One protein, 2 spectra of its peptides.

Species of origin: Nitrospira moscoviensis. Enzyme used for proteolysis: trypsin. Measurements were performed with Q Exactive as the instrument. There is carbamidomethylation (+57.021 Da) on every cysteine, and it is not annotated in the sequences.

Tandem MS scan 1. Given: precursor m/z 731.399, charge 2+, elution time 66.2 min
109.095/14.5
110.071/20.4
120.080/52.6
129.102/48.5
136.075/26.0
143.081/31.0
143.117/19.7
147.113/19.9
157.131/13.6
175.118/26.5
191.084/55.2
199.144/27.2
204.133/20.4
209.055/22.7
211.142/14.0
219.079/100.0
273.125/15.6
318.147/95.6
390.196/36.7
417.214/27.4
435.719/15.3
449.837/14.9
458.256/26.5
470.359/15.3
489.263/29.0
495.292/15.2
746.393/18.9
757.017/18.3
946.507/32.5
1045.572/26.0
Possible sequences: {"SMVVVVTSAVVGEGK": 0.99}
Matched peaks: 219.079 -> b(2) | 318.147 -> b(3) | 191.084 -> a(2) | 129.102 -> y(1)-H2O | 390.196 -> y(4) | 946.507 -> y(10) | 489.263 -> y(5) | 417.214 -> b(4) | 199.144 -> VV internal | 1045.572 -> y(11) | 204.133 -> y(2) | 147.113 -> y(1) | 746.393 -> y(8)

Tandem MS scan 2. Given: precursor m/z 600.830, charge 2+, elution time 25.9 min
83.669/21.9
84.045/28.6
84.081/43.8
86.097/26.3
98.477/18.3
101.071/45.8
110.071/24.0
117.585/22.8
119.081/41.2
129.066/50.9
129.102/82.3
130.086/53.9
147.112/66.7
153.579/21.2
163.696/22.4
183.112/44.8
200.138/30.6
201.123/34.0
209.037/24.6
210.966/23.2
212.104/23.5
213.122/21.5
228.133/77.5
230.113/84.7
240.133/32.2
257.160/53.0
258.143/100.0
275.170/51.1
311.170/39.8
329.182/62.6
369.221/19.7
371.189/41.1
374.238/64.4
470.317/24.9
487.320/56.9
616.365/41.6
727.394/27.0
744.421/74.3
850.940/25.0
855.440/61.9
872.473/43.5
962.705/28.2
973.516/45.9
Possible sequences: {"AGVTQQELVQK": 0.99}
Matched peaks: 258.143 -> y(2)-NH3 | 230.113 -> TQ internal | 129.102 -> y(1)-H2O | 228.133 -> b(3) | 744.421 -> y(6) | 147.112 -> y(1) | 374.238 -> y(3) | 329.182 -> b(4) | 855.440 -> y(7)-NH3 | 487.320 -> y(4) | 130.086 -> y(1)-NH3 | 257.160 -> y(2)-H2O | 275.170 -> y(2) | 129.066 -> b(2) | 973.516 -> y(8) | 101.071 -> a(2) | 183.112 -> VT-H2O internal | 84.081 -> imm(K-NH3) | 872.473 -> y(7) | 616.365 -> y(5) | 371.189 -> QEL internal | 311.170 -> b(4)-H2O | 201.123 -> VT internal | 200.138 -> a(3) | 84.045 -> imm(E-H2O) | 727.394 -> y(6)-NH3 | 86.097 -> imm(L/I) | 212.104 -> TQ-H2O internal

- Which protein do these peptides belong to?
  non-specific protein-tyrosine kinase (NITMOv2_3413, A0A0K2GFR4).

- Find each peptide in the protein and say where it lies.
  SMVVVVTSAVVGEGK (610-624), AGVTQQELVQK (753-763).

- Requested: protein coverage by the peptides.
  3% of the sequence (26 out of 802 residues).